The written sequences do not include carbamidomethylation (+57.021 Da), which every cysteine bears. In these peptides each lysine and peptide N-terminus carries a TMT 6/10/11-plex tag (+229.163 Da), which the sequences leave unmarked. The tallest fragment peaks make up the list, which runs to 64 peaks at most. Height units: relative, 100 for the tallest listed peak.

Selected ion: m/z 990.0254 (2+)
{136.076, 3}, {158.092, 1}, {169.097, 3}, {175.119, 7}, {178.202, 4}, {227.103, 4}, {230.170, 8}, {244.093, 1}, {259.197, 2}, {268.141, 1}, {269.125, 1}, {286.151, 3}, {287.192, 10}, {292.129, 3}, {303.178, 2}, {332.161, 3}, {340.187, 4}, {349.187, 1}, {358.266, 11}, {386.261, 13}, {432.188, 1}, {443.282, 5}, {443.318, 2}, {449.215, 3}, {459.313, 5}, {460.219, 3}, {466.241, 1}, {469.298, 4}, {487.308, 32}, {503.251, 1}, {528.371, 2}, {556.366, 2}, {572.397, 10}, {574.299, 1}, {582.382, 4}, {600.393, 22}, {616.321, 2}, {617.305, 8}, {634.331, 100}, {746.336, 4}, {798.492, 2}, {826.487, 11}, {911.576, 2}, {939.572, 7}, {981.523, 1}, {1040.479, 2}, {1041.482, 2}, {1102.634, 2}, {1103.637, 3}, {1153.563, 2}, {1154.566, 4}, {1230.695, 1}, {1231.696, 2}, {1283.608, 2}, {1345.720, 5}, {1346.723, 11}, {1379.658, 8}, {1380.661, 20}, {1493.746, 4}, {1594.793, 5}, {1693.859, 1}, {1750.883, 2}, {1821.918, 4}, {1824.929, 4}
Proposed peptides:
1) GVTLPELYQDPAYQR [confident, 99%]
Elemental formula: C87[13C]4H140N21[15N]O27
Calculated monoisotopic mass: 1978.0363 Da
Matched intensity: 80%
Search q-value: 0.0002
Protein's organism: Mus musculus
Neutral mass: 1978.036 Da
Order not fixed by the main ion series: P5-E6, P11-A12
Assignments: y1 at 175.12 | y2 at 303.18 | y3 at 466.24 | y5 at 634.33 | y8 at 1040.48 | y9 at 1153.56 | y11 at 1379.66 | b1 at 287.19 | b2 at 386.26 | b3 at 487.31 | b4 at 600.39 | b6 at 826.49 | b7 at 939.57 | b8 at 1102.63 | b9 at 1230.70 | b10 at 1345.72 | y1-17 at 158.09 | y2-17 at 286.15 | y3-17 at 449.22 | y5-17 at 617.31 | b3-18 at 469.30 | b4-18 at 582.38 | a1 at 259.20 | a2 at 358.27 | a3 at 459.31 | a4 at 572.40 | a6 at 798.49 | a7 at 911.58 | int. PA at 169.10 | int. PE at 227.10 | int. QD at 244.09 | int. YQ at 292.13 | int. PAY at 332.16 | int. LPE at 340.19 | int. PAYQ at 460.22 | int. PELY at 503.25 | int. PELYQD at 746.34 | Imm-Y at 136.08 | tag ion at 230.17 | y8 M+1 at 1041.48 | b8 M+1 at 1103.64

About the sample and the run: The sample was prepared from Mus musculus. Enzyme: trypsin. For these measurements the instrument was Orbitrap Fusion Lumos and fragmentation was done by HCD.